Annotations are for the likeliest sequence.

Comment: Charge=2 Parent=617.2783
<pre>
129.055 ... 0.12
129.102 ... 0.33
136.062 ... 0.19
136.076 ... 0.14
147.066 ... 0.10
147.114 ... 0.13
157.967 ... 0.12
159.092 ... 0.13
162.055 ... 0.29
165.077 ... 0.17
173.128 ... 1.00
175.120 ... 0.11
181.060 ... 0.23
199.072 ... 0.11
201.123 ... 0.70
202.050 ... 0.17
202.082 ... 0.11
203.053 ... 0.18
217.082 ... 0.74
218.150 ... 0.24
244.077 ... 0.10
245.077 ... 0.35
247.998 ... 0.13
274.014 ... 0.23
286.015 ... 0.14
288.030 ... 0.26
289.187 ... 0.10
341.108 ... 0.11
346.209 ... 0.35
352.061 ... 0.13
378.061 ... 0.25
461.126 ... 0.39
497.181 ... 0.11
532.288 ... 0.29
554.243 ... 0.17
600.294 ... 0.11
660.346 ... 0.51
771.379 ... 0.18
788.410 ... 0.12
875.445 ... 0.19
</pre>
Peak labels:
- y1-H2O, 129.10
- y1, 147.11
- imm. W, 159.09
- y2-NH3, 201.12
- internal NS, 202.08
- a2, 217.08
- y2, 218.15
- b2, 245.08
- y3, 289.19
- b3-H2O, 341.11
- y4, 346.21
- y5, 532.29
- y7, 660.35
- y8-NH3, 771.38
- y8, 788.41
- y9, 875.45
ID: DENSQGAWGAAK
How sure: very strong
Runners-up: none
Mods: none
Elemental formula: C51H76N16O20
Calculated mass: 1232.5422 Da
Precursor mass error: -0.1 ppm
Share of listed intensity explained: 48%
Bonds covered: 9 of 11
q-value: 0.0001
Precursor neutral mass: 1232.542 Da
Order not shown by the fragments: D1-E2, G6-A7

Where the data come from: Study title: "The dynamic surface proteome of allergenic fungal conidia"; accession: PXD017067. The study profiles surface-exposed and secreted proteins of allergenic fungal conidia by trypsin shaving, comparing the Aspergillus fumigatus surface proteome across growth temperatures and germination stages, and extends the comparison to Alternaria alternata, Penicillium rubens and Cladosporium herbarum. Conditions of this sample: strain: CEA10; material: resting conidia. Protease for the digest: trypsin. Data acquired on Q Exactive.